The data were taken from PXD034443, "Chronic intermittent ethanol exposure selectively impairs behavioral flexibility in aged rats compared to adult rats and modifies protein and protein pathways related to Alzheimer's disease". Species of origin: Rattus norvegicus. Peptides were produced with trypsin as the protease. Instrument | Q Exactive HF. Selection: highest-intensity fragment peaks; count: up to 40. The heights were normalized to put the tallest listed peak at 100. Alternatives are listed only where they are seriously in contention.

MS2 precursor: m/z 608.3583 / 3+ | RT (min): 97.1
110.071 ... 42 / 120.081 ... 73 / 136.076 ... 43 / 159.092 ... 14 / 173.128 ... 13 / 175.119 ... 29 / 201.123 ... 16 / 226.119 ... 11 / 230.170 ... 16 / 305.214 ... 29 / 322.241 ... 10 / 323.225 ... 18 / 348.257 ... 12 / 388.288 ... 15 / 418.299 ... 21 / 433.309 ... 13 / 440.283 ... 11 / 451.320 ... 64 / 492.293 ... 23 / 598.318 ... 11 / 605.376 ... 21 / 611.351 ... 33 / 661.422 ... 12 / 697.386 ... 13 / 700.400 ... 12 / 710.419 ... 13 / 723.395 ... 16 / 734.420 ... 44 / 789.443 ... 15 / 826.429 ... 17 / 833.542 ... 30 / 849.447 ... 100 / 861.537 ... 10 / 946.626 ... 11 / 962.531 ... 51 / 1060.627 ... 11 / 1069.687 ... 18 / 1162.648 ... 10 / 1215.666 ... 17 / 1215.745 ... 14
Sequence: K[TMTpro]VESLLDELAFVR 0.70; or [TMTpro]-KVESLLDELAFVR 0.30
Source protein: Alpha-internexin (Ina, P23565) | Location: 216-228 | Observed mass: 1822.053 Da
Interpreted peaks, taking the likeliest candidate: {"175.119": "y(1)", "492.293": "y(4)", "605.376": "y(5)", "734.420": "y(6)", "849.447": "y(7)", "962.531": "y(8)", "1162.648": "y(10)", "661.422": "b(3)", "861.537": "b(5)", "833.542": "a(5)", "120.081": "imm(F)", "305.214": "tag ion"}